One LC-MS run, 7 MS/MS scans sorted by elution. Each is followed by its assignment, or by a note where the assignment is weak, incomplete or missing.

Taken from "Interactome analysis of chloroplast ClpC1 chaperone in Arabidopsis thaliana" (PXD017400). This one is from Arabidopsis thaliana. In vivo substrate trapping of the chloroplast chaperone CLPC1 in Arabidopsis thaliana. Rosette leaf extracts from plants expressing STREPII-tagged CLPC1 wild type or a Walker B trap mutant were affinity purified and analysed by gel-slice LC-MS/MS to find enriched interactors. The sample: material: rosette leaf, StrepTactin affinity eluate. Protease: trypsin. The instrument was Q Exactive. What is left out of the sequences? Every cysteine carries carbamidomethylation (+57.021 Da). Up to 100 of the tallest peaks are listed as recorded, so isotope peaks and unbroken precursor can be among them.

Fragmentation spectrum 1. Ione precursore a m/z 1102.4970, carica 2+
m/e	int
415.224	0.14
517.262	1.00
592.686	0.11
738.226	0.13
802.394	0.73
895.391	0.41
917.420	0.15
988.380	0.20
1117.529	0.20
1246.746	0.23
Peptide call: VSIDPSSENETQDPSTPGESK (60%); alternatively none of these (40%)
Assignments: {"517.262": "y5", "802.394": "y8", "917.420": "y9", "895.391": "y17^2"}

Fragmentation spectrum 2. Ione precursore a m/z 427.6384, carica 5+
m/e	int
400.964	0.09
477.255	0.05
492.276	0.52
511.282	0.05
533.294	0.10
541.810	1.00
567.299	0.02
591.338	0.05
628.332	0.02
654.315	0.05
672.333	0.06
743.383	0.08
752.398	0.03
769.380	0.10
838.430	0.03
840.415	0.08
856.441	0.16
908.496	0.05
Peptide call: LAEEGKLDPVVGRQPQIER (90%)
Assignments: {"492.276": "y8^2", "541.810": "y9^2", "591.338": "y10^2", "628.332": "b6", "856.441": "b8", "477.255": "b9^2", "752.398": "y6-H2O", "908.496": "y7-H2O", "533.294": "y9-NH3^2", "838.430": "b8-H2O"}

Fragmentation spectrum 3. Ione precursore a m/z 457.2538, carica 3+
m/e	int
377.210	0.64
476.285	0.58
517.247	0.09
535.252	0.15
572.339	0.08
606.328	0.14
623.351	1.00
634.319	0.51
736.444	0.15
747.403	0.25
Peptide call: FSGKDVIFVTTR (90%)
Assignments: {"377.210": "y3", "476.285": "y4", "623.351": "y5", "736.444": "y6", "535.252": "b5", "634.319": "b6", "747.403": "b7", "606.328": "y5-NH3", "517.247": "b5-H2O"}

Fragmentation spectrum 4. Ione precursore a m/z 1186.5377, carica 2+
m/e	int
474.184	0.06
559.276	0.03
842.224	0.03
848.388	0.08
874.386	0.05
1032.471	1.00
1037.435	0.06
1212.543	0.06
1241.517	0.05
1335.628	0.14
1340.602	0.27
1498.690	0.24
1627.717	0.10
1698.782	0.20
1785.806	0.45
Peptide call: DKDDISAEYFGVPSPSGSGSSGGR (90%)
Assignments: {"848.388": "y10", "1032.471": "y12", "1335.628": "y15", "1498.690": "y16", "1627.717": "y17", "1698.782": "y18", "1785.806": "y19", "474.184": "b4", "874.386": "b8", "1037.435": "b9", "1241.517": "b11", "1340.602": "b12"}

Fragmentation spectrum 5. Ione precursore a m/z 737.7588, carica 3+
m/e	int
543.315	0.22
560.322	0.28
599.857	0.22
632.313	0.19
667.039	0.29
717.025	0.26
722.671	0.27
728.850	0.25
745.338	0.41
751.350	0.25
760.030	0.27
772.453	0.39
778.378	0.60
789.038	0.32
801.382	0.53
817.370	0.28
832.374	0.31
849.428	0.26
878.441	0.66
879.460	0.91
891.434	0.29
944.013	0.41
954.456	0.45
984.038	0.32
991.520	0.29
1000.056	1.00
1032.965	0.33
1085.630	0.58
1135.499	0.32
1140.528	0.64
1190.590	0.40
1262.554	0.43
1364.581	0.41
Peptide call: VILKEDVTDLGKQGQLLDVK (90%)
Assignments: {"772.453": "y7", "1085.630": "y10", "543.315": "y10^2", "599.857": "y11^2", "879.460": "y16^2", "1000.056": "y18^2", "667.039": "y18^3"}

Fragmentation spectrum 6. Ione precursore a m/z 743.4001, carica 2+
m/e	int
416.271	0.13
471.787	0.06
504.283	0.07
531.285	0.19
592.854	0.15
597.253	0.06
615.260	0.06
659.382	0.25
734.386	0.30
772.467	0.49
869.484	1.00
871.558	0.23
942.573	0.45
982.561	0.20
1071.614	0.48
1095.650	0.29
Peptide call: EGDIEAVLKDIAGR (99%)
Assignments: {"531.285": "y5", "659.382": "y6", "772.467": "y7", "942.573": "y9", "471.787": "y9^2", "1071.614": "y10", "592.854": "y11^2", "615.260": "b6", "597.253": "b6-H2O", "734.386": "precursor-H2O^2"}

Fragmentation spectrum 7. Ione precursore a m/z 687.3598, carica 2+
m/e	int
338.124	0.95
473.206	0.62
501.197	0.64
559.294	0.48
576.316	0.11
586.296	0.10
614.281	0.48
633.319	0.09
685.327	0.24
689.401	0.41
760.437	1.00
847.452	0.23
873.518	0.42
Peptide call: [Gln->pyro-Glu]-QPEYLAIQPFGK (90%)
Assignments: {"576.316": "y5", "689.401": "y6", "760.437": "y7", "873.518": "y8", "501.197": "b4", "614.281": "b5", "685.327": "b6", "559.294": "y5-NH3", "473.206": "a4"}